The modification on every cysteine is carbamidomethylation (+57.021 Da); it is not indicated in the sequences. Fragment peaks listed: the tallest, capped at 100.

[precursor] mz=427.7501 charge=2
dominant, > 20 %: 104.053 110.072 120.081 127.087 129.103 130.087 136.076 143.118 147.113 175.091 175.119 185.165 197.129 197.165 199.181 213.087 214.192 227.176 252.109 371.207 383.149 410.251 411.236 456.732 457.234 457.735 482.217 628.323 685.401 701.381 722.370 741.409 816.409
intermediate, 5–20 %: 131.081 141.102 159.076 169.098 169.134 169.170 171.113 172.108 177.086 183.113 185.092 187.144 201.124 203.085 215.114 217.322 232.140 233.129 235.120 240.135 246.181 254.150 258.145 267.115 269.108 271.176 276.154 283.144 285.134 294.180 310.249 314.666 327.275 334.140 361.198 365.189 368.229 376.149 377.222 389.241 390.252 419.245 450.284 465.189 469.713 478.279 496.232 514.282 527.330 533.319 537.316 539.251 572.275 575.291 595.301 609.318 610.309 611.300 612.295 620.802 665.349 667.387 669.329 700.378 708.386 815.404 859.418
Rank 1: LLNHMVK (firm)
PTMs: none | Monoisotopic mass: 853.4844 Da | Cleavages seen: 6 of 6 | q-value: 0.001 | Protein match: Transforming growth factor-beta-induced protein ig-h3 (Tgfbi, P82198) | Peptide ends: one end was not made by the enzyme | Order not fixed by the main ion series: none
Peak identities:
104.053: imm. M
110.072: imm. H
129.103: y1-H2O
130.087: y1-NH3
147.113: y1
199.181: a2
227.176: b2
246.181: y2
314.666: y5++
371.207: y6++
377.222: y3
383.149: int NHM
450.284: a4
478.279: b4
482.217: int NHMV
496.232: int LNHM
514.282: y4
609.318: b5
611.300: y5-NH3
628.323: y5
708.386: b6
741.409: y6

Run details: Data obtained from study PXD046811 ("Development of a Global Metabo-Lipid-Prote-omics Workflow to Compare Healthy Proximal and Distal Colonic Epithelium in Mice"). Sample origin: Mus musculus. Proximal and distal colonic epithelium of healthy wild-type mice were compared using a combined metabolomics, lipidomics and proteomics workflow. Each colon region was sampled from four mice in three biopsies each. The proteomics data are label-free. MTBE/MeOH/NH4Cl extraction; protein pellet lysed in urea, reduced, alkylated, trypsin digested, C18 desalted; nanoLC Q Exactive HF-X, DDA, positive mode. Conditions of this sample: genotype: wild type; health: healthy. Proteins were subjected to digestion with trypsin. Spectra from Q Exactive HF-X, fragmentation method HCD.